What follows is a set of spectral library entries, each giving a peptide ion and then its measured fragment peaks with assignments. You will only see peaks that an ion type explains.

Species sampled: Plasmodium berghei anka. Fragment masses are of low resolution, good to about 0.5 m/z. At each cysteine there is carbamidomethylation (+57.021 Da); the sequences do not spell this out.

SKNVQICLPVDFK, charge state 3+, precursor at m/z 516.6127
1) 129.08[19] (y1-H2O)
2) 147.09[9] (y1)
3) 216.17[7] (b2)
4) 279.26[11] (b5^2)
5) 294.17[34] (y2)
6) 303.30[18] (y5^2)
7) 312.10[32] (b3-H2O)
8) 335.84[6] (b6^2)
9) 409.21[20] (y3)
10) 429.23[10] (b4)
11) 431.17[11] (y7-NH3^2 or y7-H2O^2)
12) 508.22[8] (y4)
13) 540.23[9] (b5-NH3)
14) 557.21[20] (b5)
15) 605.23[100] (y5)
16) 606.28[28] (y5 M+1)
17) 670.31[16] (b6)
18) 671.26[7] (b6 M+1)
19) 718.35[21] (y6)
20) 719.34[10] (y6 M+1)
21) 830.34[10] (b7)
22) 878.33[15] (y7)
23) 879.39[6] (y7 M+1)
Match probability: 99%